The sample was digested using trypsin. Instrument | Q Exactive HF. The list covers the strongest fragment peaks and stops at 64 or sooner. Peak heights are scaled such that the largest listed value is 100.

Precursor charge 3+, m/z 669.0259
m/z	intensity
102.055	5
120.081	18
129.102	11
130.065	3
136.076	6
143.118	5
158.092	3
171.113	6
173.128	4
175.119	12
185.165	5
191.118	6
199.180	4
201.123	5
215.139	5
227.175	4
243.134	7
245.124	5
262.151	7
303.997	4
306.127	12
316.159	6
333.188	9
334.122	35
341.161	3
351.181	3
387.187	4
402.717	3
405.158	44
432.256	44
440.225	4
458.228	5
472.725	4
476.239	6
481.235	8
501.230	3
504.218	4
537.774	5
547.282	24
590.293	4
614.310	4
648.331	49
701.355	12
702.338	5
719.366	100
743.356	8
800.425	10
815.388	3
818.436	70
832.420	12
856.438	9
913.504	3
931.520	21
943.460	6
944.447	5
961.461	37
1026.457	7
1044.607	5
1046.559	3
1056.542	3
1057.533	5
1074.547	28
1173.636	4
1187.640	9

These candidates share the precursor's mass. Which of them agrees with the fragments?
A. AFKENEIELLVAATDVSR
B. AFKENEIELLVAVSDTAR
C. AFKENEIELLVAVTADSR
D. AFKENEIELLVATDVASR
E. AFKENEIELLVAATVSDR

The answer is D.

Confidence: 99%
Fragment ions: 102.055 -> Imm-E | 120.081 -> Imm-F | 143.118 -> int(VA-CO) | 158.092 -> y1-NH3 | 171.113 -> int(VA) | 175.119 -> y1 | 191.118 -> a2 | 199.180 -> int(LL-CO) | 215.139 -> int(EI-CO) | 227.175 -> int(LL) | 243.134 -> int(EI) | 245.124 -> y2-NH3 | 262.151 -> y2 | 316.159 -> y3-NH3 | 333.188 -> y3 | 351.181 -> y7-H2O(2+) | 387.187 -> int(VATD) | 432.256 -> y4 | 472.725 -> b8-NH3(2+) | 481.235 -> b8(2+) | 501.230 -> int(KENE) | 537.774 -> b9(2+) | 547.282 -> y5 | 590.293 -> b5 | 648.331 -> y6 | 701.355 -> y7-H2O | 702.338 -> y7-NH3 | 719.366 -> y7 | 800.425 -> y8-H2O | 815.388 -> b7-NH3 | 818.436 -> y8 | 832.420 -> b7 | 913.504 -> y9-H2O | 931.520 -> y9 | 943.460 -> b8-H2O | 961.461 -> b8 | 1044.607 -> y10 | 1056.542 -> b9-H2O | 1074.547 -> b9 | 1173.636 -> y11 | 1187.640 -> b10